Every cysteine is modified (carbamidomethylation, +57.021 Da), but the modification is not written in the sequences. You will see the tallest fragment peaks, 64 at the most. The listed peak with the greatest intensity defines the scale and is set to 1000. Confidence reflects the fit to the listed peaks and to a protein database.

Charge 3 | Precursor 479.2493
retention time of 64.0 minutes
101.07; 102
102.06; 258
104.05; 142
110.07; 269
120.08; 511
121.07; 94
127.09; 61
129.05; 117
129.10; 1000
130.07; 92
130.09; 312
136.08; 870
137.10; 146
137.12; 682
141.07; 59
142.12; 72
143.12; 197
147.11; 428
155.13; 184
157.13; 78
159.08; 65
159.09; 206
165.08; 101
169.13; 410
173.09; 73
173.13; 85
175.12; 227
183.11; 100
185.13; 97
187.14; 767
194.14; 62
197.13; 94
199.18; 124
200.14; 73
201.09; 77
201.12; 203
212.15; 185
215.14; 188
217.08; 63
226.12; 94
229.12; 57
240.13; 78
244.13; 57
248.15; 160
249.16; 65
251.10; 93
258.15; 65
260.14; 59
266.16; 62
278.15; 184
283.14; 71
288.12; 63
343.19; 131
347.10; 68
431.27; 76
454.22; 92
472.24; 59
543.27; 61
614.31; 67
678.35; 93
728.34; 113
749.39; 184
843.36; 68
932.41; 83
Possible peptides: {"[Carbamyl]-IMGDKVASEALMK": "90%"}
Explained intensity: 26%; Bonds covered: 4 of 12; Protein match: Periostin (POSTN, Q15063); Measured neutral mass: 1434.726 Da; Order not shown by the fragments: I1-V6, S8-L11
What each peak is:
102.06 imm. E
104.05 imm. M
129.10 a1
130.09 y1-NH3
147.11 y1
240.13 internal VAS-H2O
258.15 internal VAS
260.14 a2
278.15 y2
288.12 internal ASE
678.35 y6
749.39 y7

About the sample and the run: Species of origin: Homo sapiens. Experimental condition: material: breast tumour tissue (FFPE) spiked with super-SILAC mix. Enzyme used for proteolysis: trypsin. Spectra were acquired by HCD fragmentation.